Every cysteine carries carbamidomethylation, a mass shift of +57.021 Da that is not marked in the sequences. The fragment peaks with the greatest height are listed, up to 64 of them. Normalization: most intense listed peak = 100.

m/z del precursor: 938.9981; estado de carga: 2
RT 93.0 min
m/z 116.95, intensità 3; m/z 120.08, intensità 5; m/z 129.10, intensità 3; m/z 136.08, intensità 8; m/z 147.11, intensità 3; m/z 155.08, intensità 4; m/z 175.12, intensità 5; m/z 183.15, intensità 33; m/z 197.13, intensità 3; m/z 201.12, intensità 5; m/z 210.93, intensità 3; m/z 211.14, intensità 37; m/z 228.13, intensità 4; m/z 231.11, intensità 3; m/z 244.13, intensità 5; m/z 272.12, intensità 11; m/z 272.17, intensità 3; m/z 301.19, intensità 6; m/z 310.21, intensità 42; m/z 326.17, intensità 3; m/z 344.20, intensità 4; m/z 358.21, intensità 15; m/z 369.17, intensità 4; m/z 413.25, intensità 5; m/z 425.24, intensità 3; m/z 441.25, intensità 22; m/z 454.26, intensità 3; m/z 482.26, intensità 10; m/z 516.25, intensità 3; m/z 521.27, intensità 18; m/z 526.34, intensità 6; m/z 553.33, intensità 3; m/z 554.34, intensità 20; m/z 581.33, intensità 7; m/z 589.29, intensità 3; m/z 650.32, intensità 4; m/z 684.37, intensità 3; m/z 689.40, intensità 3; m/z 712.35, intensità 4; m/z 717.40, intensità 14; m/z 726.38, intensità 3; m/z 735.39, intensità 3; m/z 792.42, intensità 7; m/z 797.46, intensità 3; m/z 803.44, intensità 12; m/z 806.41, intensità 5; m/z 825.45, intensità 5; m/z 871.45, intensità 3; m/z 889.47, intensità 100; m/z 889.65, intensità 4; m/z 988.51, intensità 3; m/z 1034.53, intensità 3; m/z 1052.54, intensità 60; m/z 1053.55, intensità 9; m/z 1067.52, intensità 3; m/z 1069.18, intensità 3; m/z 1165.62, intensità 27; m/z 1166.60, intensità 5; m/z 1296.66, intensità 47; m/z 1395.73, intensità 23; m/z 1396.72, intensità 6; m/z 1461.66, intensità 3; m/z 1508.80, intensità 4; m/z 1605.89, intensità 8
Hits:
* DGVPIVMLYPGTIYGPGK 99%
Chemical formula: C88H137N19O24S; Observed mass: 1875.982 Da; Order not shown by the fragments: D1-V3, T12-I13, P16-G17
Identified fragments: 129.10 is y1-H2O | 136.08 is immonium Y | 147.11 is y1 | 155.08 is int(PG) | 183.15 is int(PI-CO) | 197.13 is int(VP) | 211.14 is int(PI) | 231.11 is int(VM) | 244.13 is a3 | 272.12 is b3 | 301.19 is y3 | 310.21 is int(VPI) | 344.20 is int(IVM) | 358.21 is y4 | 369.17 is b4 | 441.25 is int(PIVM) | 454.26 is a5 | 482.26 is b5 | 521.27 is y5 | 553.33 is a6 | 554.34 is int(PIVML) | 581.33 is b6 | 717.40 is y7-H2O | 735.39 is y7 | 792.42 is y8 | 797.46 is a8 | 803.44 is y15 2+ | 825.45 is b8 | 889.47 is y9 | 988.51 is b9 | 1034.53 is y10-H2O | 1052.54 is y10 | 1165.62 is y11 | 1296.66 is y12 | 1395.73 is y13 | 1508.80 is y14

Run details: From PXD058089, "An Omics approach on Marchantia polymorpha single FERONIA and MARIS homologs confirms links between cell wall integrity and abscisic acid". The sample is from Marchantia polymorpha. Recorded for this sample: run type: fraction series; material: thallus with rhizoids; pooled conditions: Tak-1, Tak-2, Mpfer-1, Mpmri-1; extract: strong cation exchange fractionation; fraction: SCX fraction 5. enzyme=trypsin. Fragment spectra were generated by HCD and measured on Q Exactive Plus.